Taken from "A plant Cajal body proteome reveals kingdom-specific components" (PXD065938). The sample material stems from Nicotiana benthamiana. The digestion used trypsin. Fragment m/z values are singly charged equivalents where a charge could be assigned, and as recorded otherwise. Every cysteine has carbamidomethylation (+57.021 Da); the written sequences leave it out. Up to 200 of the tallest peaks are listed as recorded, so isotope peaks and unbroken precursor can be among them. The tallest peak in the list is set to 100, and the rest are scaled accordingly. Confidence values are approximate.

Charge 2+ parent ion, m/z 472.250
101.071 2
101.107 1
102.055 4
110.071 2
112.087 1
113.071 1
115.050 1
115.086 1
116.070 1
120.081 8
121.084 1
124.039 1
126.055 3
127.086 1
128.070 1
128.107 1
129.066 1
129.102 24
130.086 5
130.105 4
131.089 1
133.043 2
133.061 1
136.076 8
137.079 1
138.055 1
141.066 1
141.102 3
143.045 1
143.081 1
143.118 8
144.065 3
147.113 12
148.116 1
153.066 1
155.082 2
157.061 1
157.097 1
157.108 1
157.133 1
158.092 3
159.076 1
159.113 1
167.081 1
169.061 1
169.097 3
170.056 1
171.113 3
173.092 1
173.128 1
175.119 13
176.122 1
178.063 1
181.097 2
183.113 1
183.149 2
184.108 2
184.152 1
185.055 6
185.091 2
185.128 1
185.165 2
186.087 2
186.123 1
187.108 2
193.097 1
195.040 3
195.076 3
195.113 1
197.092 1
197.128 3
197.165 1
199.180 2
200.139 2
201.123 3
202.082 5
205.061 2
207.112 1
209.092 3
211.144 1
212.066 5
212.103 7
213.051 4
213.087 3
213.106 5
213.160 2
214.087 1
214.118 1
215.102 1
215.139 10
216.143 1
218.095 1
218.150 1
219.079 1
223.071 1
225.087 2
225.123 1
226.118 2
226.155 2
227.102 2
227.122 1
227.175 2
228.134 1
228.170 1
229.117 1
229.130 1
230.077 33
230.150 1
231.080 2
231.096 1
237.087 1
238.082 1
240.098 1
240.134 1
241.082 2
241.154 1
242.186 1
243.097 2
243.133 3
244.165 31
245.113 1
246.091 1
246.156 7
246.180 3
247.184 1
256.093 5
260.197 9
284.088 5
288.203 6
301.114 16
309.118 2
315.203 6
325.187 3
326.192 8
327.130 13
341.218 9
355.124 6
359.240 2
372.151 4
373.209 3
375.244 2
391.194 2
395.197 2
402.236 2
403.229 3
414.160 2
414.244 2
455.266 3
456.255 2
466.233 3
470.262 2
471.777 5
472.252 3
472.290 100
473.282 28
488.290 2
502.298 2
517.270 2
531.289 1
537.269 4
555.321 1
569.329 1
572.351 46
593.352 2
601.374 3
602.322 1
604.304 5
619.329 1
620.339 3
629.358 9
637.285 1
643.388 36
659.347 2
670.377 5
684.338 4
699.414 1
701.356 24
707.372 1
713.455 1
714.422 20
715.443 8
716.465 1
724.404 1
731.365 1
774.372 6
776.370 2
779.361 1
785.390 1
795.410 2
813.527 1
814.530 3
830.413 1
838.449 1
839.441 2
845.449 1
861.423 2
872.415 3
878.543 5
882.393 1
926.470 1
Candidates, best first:
1. DNAAVNIAR: confident
Modified residues: none; Share of listed intensity explained: 26%; Bond coverage: 6 of 8; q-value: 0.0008; Precursor neutral mass: 942.485 Da
Fragment ions:
ion	m/z
imm(R-NH3)	112.087
y1-H2O	157.108
y1-NH3	158.092
y1	175.119
y1 13C	176.122
a2	202.082
b2-H2O	212.066
b2-NH3	213.051
y2-NH3	229.130
b2	230.077
b2 13C	231.080
y2	246.156
b3-NH3	284.088
b3	301.114
b4-NH3	355.124
y3	359.240
b4	372.151
y4-NH3	456.255
precursor++	472.252
y5-NH3	555.321
y5	572.351
y6	643.388
y7	714.422